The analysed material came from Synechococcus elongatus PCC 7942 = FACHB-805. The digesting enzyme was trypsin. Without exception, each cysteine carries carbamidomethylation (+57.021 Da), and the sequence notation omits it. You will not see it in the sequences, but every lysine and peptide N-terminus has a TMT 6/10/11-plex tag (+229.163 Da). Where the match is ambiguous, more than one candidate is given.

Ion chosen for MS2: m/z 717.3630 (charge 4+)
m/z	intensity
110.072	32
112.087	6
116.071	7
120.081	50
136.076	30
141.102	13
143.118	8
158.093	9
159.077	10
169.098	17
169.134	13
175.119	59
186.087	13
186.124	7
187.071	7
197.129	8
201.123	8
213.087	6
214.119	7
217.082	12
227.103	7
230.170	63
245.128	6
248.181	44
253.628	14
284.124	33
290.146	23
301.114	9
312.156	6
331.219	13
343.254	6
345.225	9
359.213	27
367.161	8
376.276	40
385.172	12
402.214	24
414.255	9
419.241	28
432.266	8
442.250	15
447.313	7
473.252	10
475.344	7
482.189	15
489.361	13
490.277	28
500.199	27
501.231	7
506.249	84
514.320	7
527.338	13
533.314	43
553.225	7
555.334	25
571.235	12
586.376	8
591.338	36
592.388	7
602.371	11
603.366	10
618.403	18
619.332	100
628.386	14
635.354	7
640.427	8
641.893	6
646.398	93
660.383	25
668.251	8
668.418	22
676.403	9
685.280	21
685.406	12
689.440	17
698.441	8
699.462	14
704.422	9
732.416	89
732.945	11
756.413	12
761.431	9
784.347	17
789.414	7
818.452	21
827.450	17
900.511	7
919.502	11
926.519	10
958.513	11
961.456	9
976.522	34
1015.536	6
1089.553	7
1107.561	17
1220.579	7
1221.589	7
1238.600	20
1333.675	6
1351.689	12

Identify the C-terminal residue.
Arginine (R)

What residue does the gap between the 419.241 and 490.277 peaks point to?
The residue mass of alanine (A) is 71.037, which matches the gap of 71.036.

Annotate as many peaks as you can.
175.119 → y1
419.241 → y3
490.277 → y4
603.366 → y5
660.383 → y6
761.431 → y7
818.452 → y8
919.502 → y9
976.522 → y10
1107.561 → y11
1238.600 → y12
1351.689 → y13
359.213 → b1
506.249 → b2
619.332 → b3
732.416 → b4
900.511 → b6
1015.536 → b7
158.093 → y1-17
402.214 → y3-17
473.252 → y4-17
958.513 → y10-18
1089.553 → y11-18
1333.675 → y13-18
442.250 → b2-64
555.334 → b3-64
668.418 → b4-64
331.219 → a1
591.338 → a3
704.422 → a4
141.102 → internal PA-28
159.077 → internal GT
169.098 → internal PA
186.087 → internal AN
186.124 → internal NV-28
187.071 → internal AD
214.119 → internal NV
217.082 → internal DT
245.128 → internal PF
284.124 → internal PAD
301.114 → internal DAN
385.172 → internal PADT
500.199 → internal PADTD
571.235 → internal PADTDA
112.087 → Imm-R-17
120.081 → Imm-F
230.170 → cleaved tag

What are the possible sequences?
1. EM[+15.9949]LLPADTDANVIMMGTGTGIAPFR - near certain

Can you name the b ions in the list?
b1, b2, b3, b4, b6 and b7.

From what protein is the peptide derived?
Ferredoxin--NADP reductase (Synpcc7942_0978, Q31PL1), residues 239 to 263.

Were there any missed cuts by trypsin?
None were missed.

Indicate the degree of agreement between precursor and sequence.
A theoretical m/z of 717.3642 puts the error at -1.7 ppm.